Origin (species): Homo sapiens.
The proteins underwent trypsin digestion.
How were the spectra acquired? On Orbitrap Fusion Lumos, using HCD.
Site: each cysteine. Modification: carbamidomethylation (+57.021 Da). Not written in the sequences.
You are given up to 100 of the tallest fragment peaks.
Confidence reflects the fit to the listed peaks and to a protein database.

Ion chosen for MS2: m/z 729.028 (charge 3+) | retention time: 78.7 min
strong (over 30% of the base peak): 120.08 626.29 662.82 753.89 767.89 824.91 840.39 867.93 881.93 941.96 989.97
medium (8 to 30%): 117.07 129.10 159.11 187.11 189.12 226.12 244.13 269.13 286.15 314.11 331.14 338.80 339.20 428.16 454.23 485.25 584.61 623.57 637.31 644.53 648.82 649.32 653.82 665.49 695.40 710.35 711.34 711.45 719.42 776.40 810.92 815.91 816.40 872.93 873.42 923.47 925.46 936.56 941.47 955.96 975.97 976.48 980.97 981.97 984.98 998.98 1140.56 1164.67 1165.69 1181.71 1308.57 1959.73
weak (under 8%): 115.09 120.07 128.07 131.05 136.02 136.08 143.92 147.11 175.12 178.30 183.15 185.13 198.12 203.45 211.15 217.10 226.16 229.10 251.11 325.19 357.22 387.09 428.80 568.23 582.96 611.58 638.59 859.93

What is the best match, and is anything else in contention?
ERPQDVDQREAPLNNFSVA (prob. 0.99)

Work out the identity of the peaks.
imm F 120.08
int. SV-CO 159.11
int. PL-CO 183.15
int. SV 187.11
y2 189.12
int. PQ-CO 198.12
int. PL 211.15
int. PQ 226.12
int. NN 229.10
b2-NH3 269.13
b2 286.15
int. PLN 325.19
int. QREA 485.25
b5 626.29
b11-H2O 2+ 653.82
b11 2+ 662.82
b12 2+ 711.34
b13 2+ 767.89
b14-H2O 2+ 815.91
b14-NH3 2+ 816.40
b14 2+ 824.91
b7 840.39
b15-H2O 2+ 872.93
b15-NH3 2+ 873.42
b15 2+ 881.93
y17-H2O 2+ 941.47
y17-NH3 2+ 941.96
b17-H2O 2+ 989.97
b17 2+ 998.98

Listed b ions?
b2, b5, b7, b11, b12, b13, b14, b15 and b17.

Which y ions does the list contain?
y2.